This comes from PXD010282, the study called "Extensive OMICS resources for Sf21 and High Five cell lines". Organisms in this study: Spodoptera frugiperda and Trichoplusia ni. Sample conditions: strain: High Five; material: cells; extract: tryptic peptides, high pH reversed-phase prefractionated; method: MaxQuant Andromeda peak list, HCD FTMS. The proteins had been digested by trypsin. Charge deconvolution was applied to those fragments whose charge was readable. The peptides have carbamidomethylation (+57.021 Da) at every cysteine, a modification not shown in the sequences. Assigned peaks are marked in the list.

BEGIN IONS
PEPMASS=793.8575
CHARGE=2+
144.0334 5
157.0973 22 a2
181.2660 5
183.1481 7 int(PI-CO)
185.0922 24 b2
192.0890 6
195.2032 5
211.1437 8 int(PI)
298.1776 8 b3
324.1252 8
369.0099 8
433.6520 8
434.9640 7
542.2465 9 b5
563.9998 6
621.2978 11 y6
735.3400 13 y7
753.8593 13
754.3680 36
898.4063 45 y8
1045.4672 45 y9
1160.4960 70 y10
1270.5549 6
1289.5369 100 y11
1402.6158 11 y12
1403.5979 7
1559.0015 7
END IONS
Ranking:
1. SPIEDFYNGSSQSR: 0.99
Mods: none
Molecular formula: C67H99N19O26
Calculated monoisotopic mass: 1585.7009 Da
Error: -0.3 ppm
Matched intensity: 75%
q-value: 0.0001
Protein match: Ran-binding protein 3 (LOC113495064, A0A7E5VMA4)
Location: 9-22
Organism: Trichoplusia ni